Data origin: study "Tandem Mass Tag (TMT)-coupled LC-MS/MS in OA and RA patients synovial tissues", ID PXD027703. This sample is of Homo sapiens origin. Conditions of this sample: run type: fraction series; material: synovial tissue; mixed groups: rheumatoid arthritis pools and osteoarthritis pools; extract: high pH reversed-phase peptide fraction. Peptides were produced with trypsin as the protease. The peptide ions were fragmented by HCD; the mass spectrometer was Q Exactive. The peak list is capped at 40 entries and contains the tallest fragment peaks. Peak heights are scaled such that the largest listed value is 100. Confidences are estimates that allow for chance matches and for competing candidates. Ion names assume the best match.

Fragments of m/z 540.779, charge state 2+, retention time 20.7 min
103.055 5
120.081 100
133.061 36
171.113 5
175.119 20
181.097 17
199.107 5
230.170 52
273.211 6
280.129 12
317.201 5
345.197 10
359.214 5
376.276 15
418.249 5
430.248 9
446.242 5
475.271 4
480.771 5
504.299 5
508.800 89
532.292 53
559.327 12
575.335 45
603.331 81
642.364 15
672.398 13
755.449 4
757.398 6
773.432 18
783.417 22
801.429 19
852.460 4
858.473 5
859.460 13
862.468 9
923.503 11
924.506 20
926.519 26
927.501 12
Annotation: imm F = 120.081, y1 = 133.061, internal-PT-CO = 171.113, internal-PT-H2O = 181.097, internal-PT = 199.107, tag ion = 230.170, y2 = 280.129, b1 = 317.201, b2 = 418.249, b3 = 475.271, a4 = 504.299, b4 = 532.292, a5 = 575.335, b5 = 603.331, a7 = 773.432, b7-H2O = 783.417, b7 = 801.429
ID: [+229.1629]-STGGAPTFN, 99%
Mods: a TMT 6/10/11-plex tag on the N-terminus | Elemental formula: C44[13C]4H74N11[15N]O16 | Monoisotopic mass: 1079.5450 Da | Intensity explained: 60% | Cleavages seen: 7 of 8 | From protein: Profilin-1 (PFN1, P07737) | Organism: Homo sapiens | Specificity: one end was not made by the enzyme | Residues the ladder does not order: P6-T7